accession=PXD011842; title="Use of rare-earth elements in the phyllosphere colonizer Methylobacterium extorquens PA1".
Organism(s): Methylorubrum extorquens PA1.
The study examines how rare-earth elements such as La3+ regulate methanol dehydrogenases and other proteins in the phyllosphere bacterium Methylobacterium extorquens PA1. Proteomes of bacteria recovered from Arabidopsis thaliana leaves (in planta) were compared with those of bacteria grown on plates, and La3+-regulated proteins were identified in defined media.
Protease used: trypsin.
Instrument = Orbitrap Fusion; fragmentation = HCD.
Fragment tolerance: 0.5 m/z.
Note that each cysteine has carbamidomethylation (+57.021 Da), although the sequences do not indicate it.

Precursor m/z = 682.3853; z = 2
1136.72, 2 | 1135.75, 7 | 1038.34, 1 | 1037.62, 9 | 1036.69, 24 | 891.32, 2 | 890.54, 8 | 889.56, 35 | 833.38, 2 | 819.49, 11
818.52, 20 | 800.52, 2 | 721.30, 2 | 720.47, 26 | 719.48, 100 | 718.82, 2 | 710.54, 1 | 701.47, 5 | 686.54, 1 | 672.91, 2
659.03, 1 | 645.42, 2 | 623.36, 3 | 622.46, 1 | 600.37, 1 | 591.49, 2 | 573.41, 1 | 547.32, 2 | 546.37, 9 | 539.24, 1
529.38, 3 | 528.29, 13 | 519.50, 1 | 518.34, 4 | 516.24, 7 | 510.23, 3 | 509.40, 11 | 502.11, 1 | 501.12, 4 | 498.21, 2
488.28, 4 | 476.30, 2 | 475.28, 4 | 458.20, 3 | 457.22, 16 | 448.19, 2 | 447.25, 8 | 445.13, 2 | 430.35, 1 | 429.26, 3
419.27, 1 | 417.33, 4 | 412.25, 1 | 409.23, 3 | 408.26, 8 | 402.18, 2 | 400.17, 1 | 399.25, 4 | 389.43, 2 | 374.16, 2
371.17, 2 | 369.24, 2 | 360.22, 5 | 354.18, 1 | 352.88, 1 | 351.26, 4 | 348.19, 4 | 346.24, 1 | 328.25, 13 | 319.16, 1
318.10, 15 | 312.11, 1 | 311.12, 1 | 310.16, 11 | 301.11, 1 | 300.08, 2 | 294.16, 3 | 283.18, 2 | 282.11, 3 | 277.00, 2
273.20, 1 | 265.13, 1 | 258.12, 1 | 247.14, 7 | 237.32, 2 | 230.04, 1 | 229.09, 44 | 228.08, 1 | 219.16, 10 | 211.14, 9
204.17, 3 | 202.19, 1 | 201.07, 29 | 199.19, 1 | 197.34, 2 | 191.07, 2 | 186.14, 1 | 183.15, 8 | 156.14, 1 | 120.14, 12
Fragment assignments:
204.17 → y2+
351.26 → y3+
408.26 → y4+
509.40 → y5+
719.48 → y7+
360.22 → y7++
818.52 → y8+
889.56 → y9+
1036.69 → y10+
1135.75 → y11+
229.09 → b2+
328.25 → b3+
475.28 → b4+
546.37 → b5+
701.47 → y7-H2O+
211.14 → b2-H2O+
310.16 → b3-H2O+
457.22 → b4-H2O+
528.29 → b5-H2O+
201.07 → a2+
447.25 → a4+
518.34 → a5+
120.14 → F immonium
458.20 → b4-H2O+ isotope
476.30 → b4+ isotope
510.23 → y5+ isotope
529.38 → b5-H2O+ isotope
547.32 → b5+ isotope
720.47 → y7+ isotope
819.49 → y8+ isotope
890.54 → y9+ isotope
1037.62 → y10+ isotope
1136.72 → y11+ isotope
ID: EVVFAVPLTGFGK
Estimated confidence: 99%
Elemental formula: C66H102N14O17; Theoretical neutral mass: 1362.7547 Da; Error: +1.0 ppm; Intensity explained: 74%; Cleavages seen: 9 of 12; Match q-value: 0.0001; Protein match: Invasion-associated locus B family protein (BK022_24090, A0A1S1P127); Position in protein: 199-211; Taxon: Methylorubrum extorquens; Measured neutral mass: 1362.756 Da